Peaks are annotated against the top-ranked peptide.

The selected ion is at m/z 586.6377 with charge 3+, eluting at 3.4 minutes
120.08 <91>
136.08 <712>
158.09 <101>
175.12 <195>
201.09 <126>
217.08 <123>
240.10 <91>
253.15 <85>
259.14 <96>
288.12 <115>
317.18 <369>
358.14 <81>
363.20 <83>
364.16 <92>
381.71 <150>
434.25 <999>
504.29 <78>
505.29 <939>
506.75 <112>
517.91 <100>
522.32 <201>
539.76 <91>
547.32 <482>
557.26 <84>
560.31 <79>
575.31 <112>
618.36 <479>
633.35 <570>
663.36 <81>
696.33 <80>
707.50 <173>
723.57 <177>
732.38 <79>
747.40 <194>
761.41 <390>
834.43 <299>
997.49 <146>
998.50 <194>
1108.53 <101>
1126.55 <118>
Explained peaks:
m/z 434.25: b1
m/z 505.29: b2
m/z 136.08: Imm-Y
m/z 633.35: b3
m/z 547.32: y5
m/z 618.36: y6
m/z 761.41: b4
m/z 834.43: y8
m/z 175.12: y1
m/z 747.40: y7
m/z 997.49: y9
m/z 217.08: internal-SE
m/z 288.12: internal-SEA
m/z 158.09: y1-NH3
m/z 1108.53: y10-NH3
m/z 259.14: y2-NH3
m/z 363.20: y3
Suggested sequence: (+304.21)-EAQQYSEALASTR
Match probability: 99%
PTMs: a TMTpro tag on the N-terminus; Theoretical neutral mass: 1756.8916 Da; Precursor mass error: -0.2 ppm; Share of listed intensity explained: 68%; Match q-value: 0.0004; Protein match: Golgi-associated plant pathogenesis-related protein 1 (GLIPR2, Q9H4G4); Location: 38-50; Protein's organism: Homo sapiens; Order not shown by the fragments: L9-A10, S11-T12

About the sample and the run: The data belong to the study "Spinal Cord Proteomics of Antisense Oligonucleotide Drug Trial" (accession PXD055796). Species sampled: Homo sapiens. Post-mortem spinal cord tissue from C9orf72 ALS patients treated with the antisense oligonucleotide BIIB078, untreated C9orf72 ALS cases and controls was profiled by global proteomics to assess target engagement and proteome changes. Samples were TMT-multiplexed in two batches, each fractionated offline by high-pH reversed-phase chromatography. The sample: run type: fraction series; material: spinal cord tissue; extract: high-pH reversed-phase peptide fraction; fraction: 49. Digestion protease: trypsin. Instrument = Orbitrap Astral; fragmentation = HCD.